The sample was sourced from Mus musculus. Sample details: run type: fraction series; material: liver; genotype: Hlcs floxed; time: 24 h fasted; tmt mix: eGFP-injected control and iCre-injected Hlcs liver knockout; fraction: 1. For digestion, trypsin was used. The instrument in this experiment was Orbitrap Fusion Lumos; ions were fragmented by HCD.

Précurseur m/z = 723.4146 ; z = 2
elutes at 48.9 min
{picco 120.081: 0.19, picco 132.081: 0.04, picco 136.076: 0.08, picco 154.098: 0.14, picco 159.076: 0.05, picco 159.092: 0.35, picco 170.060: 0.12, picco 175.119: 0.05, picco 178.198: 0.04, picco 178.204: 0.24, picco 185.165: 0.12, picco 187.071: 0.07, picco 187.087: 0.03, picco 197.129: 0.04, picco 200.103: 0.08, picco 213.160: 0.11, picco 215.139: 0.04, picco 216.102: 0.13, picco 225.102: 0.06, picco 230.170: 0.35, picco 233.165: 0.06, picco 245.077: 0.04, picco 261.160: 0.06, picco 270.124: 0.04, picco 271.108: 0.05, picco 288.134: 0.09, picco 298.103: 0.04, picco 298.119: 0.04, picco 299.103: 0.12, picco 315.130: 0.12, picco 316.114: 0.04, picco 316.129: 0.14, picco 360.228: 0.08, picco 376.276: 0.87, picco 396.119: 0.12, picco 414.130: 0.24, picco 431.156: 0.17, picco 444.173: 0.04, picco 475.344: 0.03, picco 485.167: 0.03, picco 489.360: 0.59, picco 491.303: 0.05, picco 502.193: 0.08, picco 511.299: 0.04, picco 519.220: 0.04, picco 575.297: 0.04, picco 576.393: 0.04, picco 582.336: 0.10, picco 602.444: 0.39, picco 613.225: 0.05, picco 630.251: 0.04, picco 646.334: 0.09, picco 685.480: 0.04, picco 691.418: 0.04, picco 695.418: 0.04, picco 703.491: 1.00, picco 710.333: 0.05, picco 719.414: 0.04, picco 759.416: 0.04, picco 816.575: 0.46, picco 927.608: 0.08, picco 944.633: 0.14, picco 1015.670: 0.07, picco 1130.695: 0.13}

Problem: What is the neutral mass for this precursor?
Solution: 1444.815 Da = 2 × (m/z − 1.00728).

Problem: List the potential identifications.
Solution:
1) WEDAQITLLK[+229.1629] (near certain, 99%)

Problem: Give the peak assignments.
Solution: 376.28 is y1, 489.36 is y2, 602.44 is y3, 703.49 is y4, 816.58 is y5, 944.63 is y6, 1015.67 is y7, 1130.70 is y8, 316.13 is b2, 431.16 is b3, 502.19 is b4, 630.25 is b5, 685.48 is y4-18, 927.61 is y6-17, 298.12 is b2-18, 613.23 is b5-17, 288.13 is a2, 159.08 is int DA-28, 187.07 is int DA, 197.13 is int IT-18, 200.10 is int AQ, 215.14 is int IT, 245.08 is int ED, 298.10 is int EDA-18, 315.13 is int DAQ, 316.11 is int EDA, 444.17 is int EDAQ, 159.09 is imm(W), 230.17 is whole tag

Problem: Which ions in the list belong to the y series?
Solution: y1, y2, y3, y4, y5, y6, y7 and y8.